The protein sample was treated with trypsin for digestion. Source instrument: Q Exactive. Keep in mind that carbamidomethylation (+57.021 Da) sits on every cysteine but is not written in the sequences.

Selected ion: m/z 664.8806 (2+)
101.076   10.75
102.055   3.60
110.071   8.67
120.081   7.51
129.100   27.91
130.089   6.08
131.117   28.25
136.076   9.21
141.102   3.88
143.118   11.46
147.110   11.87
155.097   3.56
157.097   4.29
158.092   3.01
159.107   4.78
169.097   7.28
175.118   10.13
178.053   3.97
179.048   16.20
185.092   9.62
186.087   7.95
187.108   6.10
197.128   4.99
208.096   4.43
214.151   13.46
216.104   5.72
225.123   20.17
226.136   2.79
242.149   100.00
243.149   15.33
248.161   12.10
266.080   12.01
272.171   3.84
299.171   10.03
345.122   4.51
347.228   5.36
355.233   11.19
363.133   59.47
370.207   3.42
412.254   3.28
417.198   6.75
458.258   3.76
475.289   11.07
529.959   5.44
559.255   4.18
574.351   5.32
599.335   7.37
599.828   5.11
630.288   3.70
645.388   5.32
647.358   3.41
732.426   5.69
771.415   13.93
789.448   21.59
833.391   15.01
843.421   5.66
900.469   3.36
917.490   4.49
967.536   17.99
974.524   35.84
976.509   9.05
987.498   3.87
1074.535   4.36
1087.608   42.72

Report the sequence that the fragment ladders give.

The precursor at m/z 664.8806 with charge 2+ has a neutral mass of 1327.747 Da.

Here is the y series, read from the C-terminus and starting from water plus a proton (19.018):
y1 147.110: +128.092 = K
y2 248.161: +101.051 = T
y3 347.228: +99.067 = V
y4 475.289: +128.061 = Q
y5 574.351: +99.062 = V
y6 645.388: +71.037 = A
y7 732.426: +87.038 = S
y8 789.448: +57.022 = G
y9 917.490: +128.042 = Q
y10 974.524: +57.034 = G
y11 1087.608: +113.084 = L/I
The last y ion falls 241.15 short of MH+, which corresponds to maybe L/I + Q; order not shown

Start at 1.007 (a proton) and follow the b series from the N-terminus:
b2 242.149: +241.142 = maybe L/I + Q; order not shown
b3 355.233: +113.084 = L/I
b4 412.254: +57.021 = G

Partial sequence: [gap 241.142]LGQGSAVQVTK. L = Leu or Ile.

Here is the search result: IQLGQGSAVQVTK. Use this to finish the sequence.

241.142: IQ, 241.143 by calculation
Whole peptide: calculated 1327.746 Da, measured 1327.747.

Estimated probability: 0.99
Peak labels: 147.110 (y1), 248.161 (y2), 347.228 (y3), 475.289 (y4), 574.351 (y5), 645.388 (y6), 732.426 (y7), 789.448 (y8), 917.490 (y9), 974.524 (y10), 1087.608 (y11), 242.149 (b2), 355.233 (b3), 412.254 (b4), 130.089 (y1-17), 458.258 (y4-17), 900.469 (y9-17), 599.335 (y12-18(2+)), 599.828 (y12-17(2+)), 225.123 (b2-17), 214.151 (a2), 158.092 (int. GQ-28), 186.087 (int. GQ), 299.171 (int. QLG)